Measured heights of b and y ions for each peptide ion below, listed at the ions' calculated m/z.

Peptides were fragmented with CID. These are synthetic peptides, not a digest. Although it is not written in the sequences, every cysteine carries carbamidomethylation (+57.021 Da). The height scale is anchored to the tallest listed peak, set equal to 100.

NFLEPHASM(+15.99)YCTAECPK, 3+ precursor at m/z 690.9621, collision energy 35
[262.119:6] "b2"
[375.203:6] "b3"
[404.196:1] "y3"
[504.245:4] "b4"
[514.712:1] "y8²⁺"
[533.239:3] "y4"
[604.276:7] "y5"
[631.746:1] "y10²⁺"
[667.265:1] "y11²⁺"
[683.781:2] "b11²⁺"
[705.324:6] "y6"
[734.305:1] "b12²⁺"
[735.794:2] "y12²⁺"
[769.824:2] "b13²⁺"
[784.321:23] "y13²⁺"
[834.345:2] "b14²⁺"
[848.842:21] "y14²⁺"
[865.354:2] "y7"
[896.426:6] "b8"
[905.384:100] "y15²⁺"
[914.360:2] "b15²⁺"

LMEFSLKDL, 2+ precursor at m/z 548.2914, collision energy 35
[244.658:4] "y4²⁺"
[245.132:27] "b2"
[247.129:16] "y2"
[374.174:15] "b3"
[375.224:19] "y3"
[426.229:13] "y7²⁺"
[482.744:26] "b8²⁺"
[488.308:14] "y4"
[491.749:5] "y8²⁺"
[521.243:44] "b4"
[575.340:28] "y5"
[608.275:6] "b5"
[721.359:20] "b6"
[722.408:49] "y6"
[849.454:32] "b7"
[851.451:100] "y7"
[964.481:27] "b8"
[982.491:9] "y8"

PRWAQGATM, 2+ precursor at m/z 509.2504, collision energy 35
[150.058:8] "y1"
[251.106:57] "y2"
[254.161:17] "b2"
[320.172:2] "b5²⁺"
[322.143:5] "y3"
[348.682:3] "b6²⁺"
[379.165:10] "y4"
[384.201:13] "b7²⁺"
[434.725:68] "b8²⁺"
[440.240:8] "b3"
[578.260:2] "y6"
[639.336:50] "b5"
[696.358:12] "b6"
[764.340:10] "y7"
[767.395:100] "b7"
[868.442:27] "b8"